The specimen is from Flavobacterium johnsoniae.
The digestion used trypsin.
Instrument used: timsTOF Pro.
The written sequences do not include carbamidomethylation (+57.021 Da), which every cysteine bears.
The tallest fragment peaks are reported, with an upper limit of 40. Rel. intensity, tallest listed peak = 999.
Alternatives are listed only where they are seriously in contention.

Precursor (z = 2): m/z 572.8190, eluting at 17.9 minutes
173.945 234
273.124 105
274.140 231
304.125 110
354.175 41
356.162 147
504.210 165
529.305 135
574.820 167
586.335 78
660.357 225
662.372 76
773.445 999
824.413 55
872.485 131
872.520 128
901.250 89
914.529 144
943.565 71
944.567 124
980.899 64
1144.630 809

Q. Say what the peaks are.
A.
b3 273.124
b4-18 354.175
y9(2+) 529.305
y5 660.357
y6 773.445
b8-18 824.413
y7 872.520
y8 943.565
p 1144.630

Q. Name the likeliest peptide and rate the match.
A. SNAVIDEIRK [very strong]